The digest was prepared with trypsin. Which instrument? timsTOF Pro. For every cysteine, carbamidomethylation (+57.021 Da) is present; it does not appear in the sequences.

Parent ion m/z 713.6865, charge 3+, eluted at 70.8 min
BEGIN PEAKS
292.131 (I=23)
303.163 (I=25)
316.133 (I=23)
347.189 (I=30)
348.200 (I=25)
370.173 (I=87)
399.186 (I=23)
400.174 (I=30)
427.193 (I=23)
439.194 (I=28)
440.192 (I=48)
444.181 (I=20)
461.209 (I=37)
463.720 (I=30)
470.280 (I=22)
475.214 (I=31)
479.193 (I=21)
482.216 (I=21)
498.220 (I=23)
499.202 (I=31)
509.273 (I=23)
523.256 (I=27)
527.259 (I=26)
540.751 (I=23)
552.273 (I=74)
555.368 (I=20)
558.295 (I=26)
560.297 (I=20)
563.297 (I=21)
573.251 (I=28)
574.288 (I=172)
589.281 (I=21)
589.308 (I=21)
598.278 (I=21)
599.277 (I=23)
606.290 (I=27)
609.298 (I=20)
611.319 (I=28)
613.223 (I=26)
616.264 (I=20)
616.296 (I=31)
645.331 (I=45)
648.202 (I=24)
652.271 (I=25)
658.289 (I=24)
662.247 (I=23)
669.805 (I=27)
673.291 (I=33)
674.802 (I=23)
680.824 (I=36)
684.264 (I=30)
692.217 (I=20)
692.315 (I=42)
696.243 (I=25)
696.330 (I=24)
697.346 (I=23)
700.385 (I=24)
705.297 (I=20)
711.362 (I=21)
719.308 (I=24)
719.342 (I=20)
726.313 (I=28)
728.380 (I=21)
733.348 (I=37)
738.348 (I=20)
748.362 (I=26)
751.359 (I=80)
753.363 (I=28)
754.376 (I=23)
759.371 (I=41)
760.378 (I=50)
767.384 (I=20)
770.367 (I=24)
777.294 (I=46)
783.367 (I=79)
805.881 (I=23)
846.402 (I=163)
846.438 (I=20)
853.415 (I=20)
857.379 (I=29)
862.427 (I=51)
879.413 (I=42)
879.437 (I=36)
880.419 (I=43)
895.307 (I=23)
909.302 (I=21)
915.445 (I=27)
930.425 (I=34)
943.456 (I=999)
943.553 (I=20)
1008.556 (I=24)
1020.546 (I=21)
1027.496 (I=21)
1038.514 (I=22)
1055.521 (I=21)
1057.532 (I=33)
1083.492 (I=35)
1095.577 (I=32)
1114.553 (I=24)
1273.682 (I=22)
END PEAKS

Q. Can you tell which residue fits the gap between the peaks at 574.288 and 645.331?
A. Here the gap is 71.043, a match for alanine (A) with its residue mass of 71.037.

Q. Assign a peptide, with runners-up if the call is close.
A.
  ATQSSLYQFGIPSNAIDGNR, 0.99

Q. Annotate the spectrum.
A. 292.131: YQ internal | 370.173: b4-18 | 439.194: YQF internal | 444.181: y4-17 | 461.209: y4 | 463.720: y9-17^2 | 475.214: b5 | 574.288: y5 | 598.278: PSNAID internal | 645.331: y6 | 733.348: b7-18 | 751.359: b7 | 759.371: y7 | 846.402: y8 | 879.413: b8 | 880.419: b8 13C | 943.456: y9

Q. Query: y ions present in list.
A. y4, y5, y6, y7, y8 and y9.